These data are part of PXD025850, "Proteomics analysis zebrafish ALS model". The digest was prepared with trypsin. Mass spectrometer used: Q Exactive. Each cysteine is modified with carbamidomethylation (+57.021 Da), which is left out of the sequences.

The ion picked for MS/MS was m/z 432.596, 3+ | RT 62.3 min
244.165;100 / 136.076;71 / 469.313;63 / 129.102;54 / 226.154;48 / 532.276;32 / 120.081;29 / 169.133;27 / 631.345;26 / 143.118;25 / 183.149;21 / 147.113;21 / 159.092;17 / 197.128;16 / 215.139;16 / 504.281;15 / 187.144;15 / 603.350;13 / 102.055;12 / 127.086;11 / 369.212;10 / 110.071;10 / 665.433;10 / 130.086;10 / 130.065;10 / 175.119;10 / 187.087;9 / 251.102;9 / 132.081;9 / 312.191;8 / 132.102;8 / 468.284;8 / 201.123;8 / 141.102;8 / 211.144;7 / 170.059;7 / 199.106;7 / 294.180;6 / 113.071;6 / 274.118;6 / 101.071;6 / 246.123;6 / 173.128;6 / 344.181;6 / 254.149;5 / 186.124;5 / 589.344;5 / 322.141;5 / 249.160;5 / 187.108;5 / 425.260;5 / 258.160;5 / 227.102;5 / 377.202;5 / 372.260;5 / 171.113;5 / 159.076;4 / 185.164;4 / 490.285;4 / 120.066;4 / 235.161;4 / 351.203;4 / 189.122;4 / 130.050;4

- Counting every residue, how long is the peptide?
  It contains 12 residues.

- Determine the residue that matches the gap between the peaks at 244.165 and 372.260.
  Subtraction gives 128.095, which matches the residue mass of lysine (K) (128.095).

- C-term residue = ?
  Lysine [K].

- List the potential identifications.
  VPITGYPVPKPK
P(correct): 0.99

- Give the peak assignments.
  129.102 is y1-H2O+, 130.086 is y1-NH3+, 136.076 is immonium Y, 147.113 is y1+, 169.133 is a2+, 197.128 is b2+, 226.154 is y2-H2O+, 235.161 is y4++, 244.165 is y2+, 294.180 is internal-PVP, 312.191 is internal-PIT, 322.141 is internal-TGY, 369.212 is internal-PITG, 372.260 is y3+, 468.284 is b5+, 469.313 is y4+, 532.276 is internal-PITGY, 603.350 is a6+, 631.345 is b6+, 665.433 is y6+

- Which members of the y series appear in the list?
  y1, y2, y3, y4 and y6.

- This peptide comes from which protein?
  Titin isoform X1 (ttn.1, A0AC58GHJ4), residues 7690 to 7701.

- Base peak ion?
  That's y2+ at m/z 244.165, in other words the last 2 residues (PK), charge 1+.

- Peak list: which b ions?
  b2, b5 and b6.